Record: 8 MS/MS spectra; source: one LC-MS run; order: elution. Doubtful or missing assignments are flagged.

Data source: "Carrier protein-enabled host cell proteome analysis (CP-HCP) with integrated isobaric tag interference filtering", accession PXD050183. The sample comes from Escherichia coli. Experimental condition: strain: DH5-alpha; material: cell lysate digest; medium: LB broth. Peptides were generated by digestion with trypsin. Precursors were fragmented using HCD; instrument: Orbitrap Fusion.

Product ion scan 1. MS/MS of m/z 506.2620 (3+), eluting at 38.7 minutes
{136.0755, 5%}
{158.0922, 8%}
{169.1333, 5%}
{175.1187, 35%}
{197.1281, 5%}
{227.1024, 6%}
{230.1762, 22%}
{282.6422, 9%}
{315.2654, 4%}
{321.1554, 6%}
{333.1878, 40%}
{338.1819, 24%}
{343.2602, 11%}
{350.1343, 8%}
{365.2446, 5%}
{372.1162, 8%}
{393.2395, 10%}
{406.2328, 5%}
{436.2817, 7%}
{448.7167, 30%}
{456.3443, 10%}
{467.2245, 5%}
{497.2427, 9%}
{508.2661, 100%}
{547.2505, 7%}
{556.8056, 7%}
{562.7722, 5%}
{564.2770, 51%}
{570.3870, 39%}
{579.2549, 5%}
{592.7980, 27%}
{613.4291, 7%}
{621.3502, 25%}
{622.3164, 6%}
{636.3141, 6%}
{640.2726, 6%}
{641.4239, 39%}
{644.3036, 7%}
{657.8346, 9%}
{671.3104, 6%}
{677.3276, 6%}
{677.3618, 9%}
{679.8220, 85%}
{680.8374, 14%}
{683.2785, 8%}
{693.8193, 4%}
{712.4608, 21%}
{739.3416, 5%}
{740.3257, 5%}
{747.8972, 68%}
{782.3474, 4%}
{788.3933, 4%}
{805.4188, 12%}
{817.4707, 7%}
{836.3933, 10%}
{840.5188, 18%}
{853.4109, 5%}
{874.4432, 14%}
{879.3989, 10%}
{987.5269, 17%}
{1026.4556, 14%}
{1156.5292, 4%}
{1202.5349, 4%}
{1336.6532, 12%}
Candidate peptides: {"[TMT6plex]-YDIPVVMDSAR plus a sodium ion in place of a proton (+21.982 Da), site not determined": "fairly high, 90%"}
Explained peaks: Y immonium at 136.0755, y1-NH3+ at 158.0922, y1+ at 175.1187, y3+ at 333.1878, a1+ at 365.2446, b1+ at 393.2395, y8++ at 448.7167, b2+ at 508.2661, y10++ at 562.7722, b3+ at 621.3502, y6-NH3+ at 683.2785, y7-NH3+ at 782.3474, b5+ at 817.4707, y8-NH3+ at 879.3989

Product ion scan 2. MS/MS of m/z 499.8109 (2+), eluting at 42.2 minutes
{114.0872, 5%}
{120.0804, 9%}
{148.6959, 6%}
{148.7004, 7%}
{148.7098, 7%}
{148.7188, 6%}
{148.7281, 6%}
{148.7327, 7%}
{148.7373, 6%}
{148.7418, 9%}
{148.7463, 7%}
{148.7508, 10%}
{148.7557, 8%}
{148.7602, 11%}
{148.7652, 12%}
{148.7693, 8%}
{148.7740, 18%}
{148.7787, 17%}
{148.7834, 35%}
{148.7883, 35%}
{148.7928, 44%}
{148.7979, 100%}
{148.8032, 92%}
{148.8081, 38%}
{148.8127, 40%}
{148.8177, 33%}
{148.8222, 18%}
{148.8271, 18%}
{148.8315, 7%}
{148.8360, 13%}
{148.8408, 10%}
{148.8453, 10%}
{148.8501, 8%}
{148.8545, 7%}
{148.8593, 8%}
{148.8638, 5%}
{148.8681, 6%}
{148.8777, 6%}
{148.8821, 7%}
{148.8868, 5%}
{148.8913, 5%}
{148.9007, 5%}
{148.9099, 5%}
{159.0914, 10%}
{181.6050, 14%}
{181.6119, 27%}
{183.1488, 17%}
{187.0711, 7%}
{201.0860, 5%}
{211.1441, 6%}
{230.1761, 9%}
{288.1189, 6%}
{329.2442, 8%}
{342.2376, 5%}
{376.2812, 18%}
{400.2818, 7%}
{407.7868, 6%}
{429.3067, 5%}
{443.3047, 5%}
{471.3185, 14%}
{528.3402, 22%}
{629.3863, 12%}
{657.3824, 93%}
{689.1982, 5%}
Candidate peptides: {"[TMT6plex]-VAAGEPLL": "very low, 30%"}
Explained peaks: b1+ at 329.2442, y3+ at 342.2376, b2+ at 400.2818, b3+ at 471.3185, b4+ at 528.3402, a5+ at 629.3863, b5+ at 657.3824

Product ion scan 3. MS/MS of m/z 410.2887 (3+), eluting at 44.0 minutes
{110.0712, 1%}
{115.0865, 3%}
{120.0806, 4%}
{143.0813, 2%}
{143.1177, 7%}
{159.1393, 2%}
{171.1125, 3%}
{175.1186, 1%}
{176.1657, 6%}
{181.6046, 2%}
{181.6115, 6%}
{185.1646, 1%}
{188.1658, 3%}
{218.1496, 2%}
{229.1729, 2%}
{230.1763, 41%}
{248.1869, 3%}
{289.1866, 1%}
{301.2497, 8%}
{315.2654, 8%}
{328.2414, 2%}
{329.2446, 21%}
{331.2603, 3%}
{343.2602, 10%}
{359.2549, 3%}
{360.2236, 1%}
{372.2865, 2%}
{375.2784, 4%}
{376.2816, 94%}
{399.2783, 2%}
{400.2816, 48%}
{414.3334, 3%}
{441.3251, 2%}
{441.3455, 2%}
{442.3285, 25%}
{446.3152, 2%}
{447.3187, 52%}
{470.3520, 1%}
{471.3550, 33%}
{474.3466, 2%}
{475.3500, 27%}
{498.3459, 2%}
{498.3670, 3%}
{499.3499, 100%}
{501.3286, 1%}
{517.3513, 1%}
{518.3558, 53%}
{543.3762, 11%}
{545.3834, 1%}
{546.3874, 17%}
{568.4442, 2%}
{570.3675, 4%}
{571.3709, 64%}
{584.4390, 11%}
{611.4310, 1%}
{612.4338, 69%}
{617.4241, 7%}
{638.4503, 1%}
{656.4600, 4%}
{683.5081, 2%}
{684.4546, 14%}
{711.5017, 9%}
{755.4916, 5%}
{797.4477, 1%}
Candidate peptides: {"[TMT6plex]-IGVLVAAK[TMT6plex]": "high, 99%"}
Explained peaks: a1+ at 315.2654, b1+ at 343.2602, y1-NH3+ at 359.2549, a2+ at 372.2865, y1+ at 376.2816, b2+ at 400.2816, y2+ at 447.3187, a3+ at 471.3550, b3+ at 499.3499, y3-NH3+ at 501.3286, y3+ at 518.3558, a4+ at 584.4390, b4+ at 612.4338, y4+ at 617.4241, a5+ at 683.5081, b5+ at 711.5017

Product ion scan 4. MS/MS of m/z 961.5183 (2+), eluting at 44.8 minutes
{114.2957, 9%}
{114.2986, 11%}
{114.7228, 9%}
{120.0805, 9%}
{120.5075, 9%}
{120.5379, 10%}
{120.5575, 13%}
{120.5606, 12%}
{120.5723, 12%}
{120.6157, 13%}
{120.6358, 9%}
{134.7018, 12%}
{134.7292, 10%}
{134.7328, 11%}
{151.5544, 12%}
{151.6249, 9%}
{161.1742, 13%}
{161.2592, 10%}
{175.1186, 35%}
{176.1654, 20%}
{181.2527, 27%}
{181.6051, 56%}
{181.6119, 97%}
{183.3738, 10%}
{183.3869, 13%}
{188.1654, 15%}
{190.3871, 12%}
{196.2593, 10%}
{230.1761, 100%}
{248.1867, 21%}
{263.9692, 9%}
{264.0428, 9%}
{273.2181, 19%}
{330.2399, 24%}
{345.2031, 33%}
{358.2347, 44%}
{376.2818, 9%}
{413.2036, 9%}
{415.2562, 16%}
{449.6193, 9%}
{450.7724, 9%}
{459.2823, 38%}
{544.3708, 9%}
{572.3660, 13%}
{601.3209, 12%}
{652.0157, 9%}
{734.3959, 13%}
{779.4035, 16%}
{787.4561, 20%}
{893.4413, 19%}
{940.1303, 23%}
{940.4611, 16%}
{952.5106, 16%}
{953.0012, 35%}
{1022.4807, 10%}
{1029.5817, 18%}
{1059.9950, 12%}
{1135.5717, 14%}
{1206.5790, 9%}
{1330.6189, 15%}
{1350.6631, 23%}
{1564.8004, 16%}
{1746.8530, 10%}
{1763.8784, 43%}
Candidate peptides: {"[TMT6plex]-QTLSQLENSGAFIER": "high, 99%"}
Explained peaks: F immonium at 120.0805, y1+ at 175.1186, a1+ at 330.2399, b1+ at 358.2347, b2+ at 459.2823, a3+ at 544.3708, b3+ at 572.3660, y7+ at 779.4035, b5+ at 787.4561, y8+ at 893.4413, p-H2O++ at 952.5106, p-NH3++ at 953.0012, y9+ at 1022.4807, b7+ at 1029.5817, y10+ at 1135.5717, y12+ at 1350.6631, y14+ at 1564.8004

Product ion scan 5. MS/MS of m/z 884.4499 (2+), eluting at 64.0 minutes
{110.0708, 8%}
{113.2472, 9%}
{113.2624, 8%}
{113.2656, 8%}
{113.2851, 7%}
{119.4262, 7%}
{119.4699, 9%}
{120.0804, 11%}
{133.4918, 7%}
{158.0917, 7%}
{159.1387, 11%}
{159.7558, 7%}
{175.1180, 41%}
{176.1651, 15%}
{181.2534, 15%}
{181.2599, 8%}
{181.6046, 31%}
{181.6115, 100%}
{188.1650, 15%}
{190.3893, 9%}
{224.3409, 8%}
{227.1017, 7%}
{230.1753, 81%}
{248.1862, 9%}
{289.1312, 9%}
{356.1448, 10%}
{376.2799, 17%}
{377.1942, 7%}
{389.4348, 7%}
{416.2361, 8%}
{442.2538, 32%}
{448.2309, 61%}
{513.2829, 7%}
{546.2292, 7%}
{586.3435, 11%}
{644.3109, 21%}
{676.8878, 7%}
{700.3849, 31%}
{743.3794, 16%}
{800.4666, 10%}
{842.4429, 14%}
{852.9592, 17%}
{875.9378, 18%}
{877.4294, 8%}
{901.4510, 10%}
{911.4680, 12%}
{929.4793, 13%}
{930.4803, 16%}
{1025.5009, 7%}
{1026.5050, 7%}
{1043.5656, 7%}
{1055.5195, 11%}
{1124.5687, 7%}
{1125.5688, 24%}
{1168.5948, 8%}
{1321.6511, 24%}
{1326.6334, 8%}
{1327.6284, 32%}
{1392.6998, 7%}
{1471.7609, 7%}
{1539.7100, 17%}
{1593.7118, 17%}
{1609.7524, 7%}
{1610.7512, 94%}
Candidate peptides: {"[TMT6plex]-PDSDVVSIYDAAMR": "high, 99%"}
Explained peaks: y1-NH3+ at 158.0917, y1+ at 175.1180, y2-NH3+ at 289.1312, y3+ at 377.1942, b2+ at 442.2538, y4+ at 448.2309, y5-NH3+ at 546.2292, b4+ at 644.3109, b5+ at 743.3794, b6+ at 842.4429, p-NH3++ at 875.9378, b7-H2O+ at 911.4680, b7+ at 929.4793, y9+ at 1025.5009, y9+ iso1 at 1026.5050, y10+ at 1124.5687, y12+ at 1326.6334

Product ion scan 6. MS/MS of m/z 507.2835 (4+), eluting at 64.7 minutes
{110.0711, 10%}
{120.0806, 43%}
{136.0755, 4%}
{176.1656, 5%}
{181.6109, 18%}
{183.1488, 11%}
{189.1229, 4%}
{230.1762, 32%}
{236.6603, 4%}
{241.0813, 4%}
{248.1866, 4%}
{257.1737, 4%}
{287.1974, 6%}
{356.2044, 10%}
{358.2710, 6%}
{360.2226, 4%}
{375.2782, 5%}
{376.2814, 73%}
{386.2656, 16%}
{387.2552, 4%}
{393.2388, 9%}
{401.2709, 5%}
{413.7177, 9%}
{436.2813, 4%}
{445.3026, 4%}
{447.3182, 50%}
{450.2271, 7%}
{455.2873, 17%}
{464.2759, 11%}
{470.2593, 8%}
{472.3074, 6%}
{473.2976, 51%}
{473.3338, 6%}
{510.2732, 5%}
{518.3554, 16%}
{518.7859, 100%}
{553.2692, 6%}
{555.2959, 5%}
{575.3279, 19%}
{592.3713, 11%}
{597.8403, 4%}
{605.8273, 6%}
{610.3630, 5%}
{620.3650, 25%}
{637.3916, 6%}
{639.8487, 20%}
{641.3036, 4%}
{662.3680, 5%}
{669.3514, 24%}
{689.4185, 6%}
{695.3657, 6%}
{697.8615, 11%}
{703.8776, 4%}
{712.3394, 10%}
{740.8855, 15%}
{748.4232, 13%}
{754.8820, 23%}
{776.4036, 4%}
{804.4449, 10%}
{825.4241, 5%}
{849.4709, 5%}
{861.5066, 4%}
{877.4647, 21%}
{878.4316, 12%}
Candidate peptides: {"[TMT6plex]-GVSFQELPIDGNAAK[TMT6plex], carrying a sodium ion in place of a proton (+21.982 Da) at an undetermined site": "fairly high, 90%"}
Explained peaks: F immonium at 120.0806, b1+ at 287.1974, a2+ at 358.2710, y1+ at 376.2814, b2+ at 386.2656, y6++ at 413.7177, a3+ at 445.3026, y2+ at 447.3182, b3-H2O+ at 455.2873, y7++ at 470.2593, b3+ at 473.2976, y8-NH3++ at 510.2732, y3+ at 518.3554, y8++ at 518.7859, y9++ at 575.3279, a4+ at 592.3713, b4+ at 620.3650, y10++ at 639.8487, y5+ at 689.4185, y11-NH3++ at 695.3657, y11++ at 703.8776, b5+ at 748.4232, a6+ at 849.4709, b6+ at 877.4647

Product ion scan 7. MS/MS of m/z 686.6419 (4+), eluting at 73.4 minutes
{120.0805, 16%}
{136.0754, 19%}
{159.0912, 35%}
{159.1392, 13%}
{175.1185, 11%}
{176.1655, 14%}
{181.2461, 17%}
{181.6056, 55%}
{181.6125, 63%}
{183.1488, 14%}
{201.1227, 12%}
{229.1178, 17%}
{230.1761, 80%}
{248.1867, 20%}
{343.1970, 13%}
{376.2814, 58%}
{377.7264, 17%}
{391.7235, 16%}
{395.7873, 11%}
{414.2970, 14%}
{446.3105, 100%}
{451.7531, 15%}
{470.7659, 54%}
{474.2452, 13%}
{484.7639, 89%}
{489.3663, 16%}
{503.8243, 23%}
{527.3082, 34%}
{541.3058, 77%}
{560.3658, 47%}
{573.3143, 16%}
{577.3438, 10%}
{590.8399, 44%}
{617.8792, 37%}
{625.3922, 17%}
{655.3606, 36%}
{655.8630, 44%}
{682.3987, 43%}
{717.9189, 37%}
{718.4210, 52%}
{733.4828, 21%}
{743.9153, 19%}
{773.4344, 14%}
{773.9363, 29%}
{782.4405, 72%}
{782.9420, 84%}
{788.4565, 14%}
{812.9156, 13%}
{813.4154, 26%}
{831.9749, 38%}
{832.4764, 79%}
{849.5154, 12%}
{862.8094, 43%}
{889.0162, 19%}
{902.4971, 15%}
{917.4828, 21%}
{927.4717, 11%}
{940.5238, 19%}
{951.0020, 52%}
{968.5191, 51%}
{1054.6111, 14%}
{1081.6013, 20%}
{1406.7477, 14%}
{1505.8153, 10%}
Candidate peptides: {"[TMT6plex]-REN[Ammonia-loss]GLWIVEAEDIDTGK[TMT6plex]K[TMT6plex]": "medium, 70%"}
Explained peaks: W immonium at 159.0912, VE-CO internal at 201.1227, VE internal at 229.1178, y1+ at 376.2814, b5++ at 391.7235, y3++ at 395.7873, y4++ at 446.3105, b6++ at 484.7639, y5++ at 503.8243, b7++ at 541.3058, y6++ at 560.3658, b8++ at 590.8399, y7++ at 617.8792, b9++ at 655.3606, b9++ iso1 at 655.8630, y8++ at 682.3987, y9++ at 717.9189, y9++ iso1 at 718.4210, y10-H2O++ at 773.4344, b5+ at 782.4405, b12++ at 812.9156, y11++ at 831.9749, a6+ at 940.5238, b6+ at 968.5191, b7+ at 1081.6013

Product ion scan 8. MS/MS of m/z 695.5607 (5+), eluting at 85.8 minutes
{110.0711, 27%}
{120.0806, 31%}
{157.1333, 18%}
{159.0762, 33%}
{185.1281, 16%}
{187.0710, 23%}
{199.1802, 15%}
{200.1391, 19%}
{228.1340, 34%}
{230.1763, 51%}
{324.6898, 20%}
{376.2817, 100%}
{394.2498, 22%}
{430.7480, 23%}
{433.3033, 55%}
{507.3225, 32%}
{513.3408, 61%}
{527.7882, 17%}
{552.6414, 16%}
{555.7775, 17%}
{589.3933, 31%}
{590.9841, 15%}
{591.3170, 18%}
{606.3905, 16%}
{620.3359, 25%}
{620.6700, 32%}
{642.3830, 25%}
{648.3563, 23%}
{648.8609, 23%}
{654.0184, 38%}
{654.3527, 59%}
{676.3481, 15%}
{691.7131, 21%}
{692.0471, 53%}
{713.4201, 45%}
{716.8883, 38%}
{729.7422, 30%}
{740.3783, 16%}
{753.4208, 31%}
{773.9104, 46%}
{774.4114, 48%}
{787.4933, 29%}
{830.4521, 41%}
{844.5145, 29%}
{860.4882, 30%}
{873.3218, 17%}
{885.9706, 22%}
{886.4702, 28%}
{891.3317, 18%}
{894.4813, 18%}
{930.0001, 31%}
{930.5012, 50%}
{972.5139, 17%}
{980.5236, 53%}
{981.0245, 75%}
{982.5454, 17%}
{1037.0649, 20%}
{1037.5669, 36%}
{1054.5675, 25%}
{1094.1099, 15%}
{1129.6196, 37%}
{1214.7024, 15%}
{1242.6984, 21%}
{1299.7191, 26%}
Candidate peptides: {"DANDTGSTEVQVALLTAQINHLQGHFAEHK[TMT6plex]": "high, 99%"}
Explained peaks: H immonium at 110.0711, F immonium at 120.0806, AL-CO internal at 157.1333, a2+ at 159.0762, AL internal at 185.1281, b2+ at 187.0710, VQ-CO internal at 200.1391, VQ internal at 228.1340, y1+ at 376.2817, y5++ at 430.7480, y2+ at 513.3408, y7++ at 527.7882, y14+++ at 620.3359, y14+++ iso1 at 620.6700, y3+ at 642.3830, y9++ at 648.3563, y9++ iso1 at 648.8609, y15+++ at 654.0184, y15+++ iso1 at 654.3527, y16+++ at 691.7131, y4+ at 713.4201, y10++ at 716.8883, y11++ at 773.9104, y11++ iso1 at 774.4114, y12++ at 830.4521, y5+ at 860.4882, b9-H2O+ at 873.3218, y13-NH3++ at 885.9706, y13-NH3++ iso1 at 886.4702, b9+ at 891.3317, y13++ at 894.4813, y14++ at 930.0001, y14++ iso1 at 930.5012, y15++ at 980.5236, y15++ iso1 at 981.0245, y16++ at 1037.0649, y16++ iso1 at 1037.5669, y7+ at 1054.5675, y20++ at 1242.6984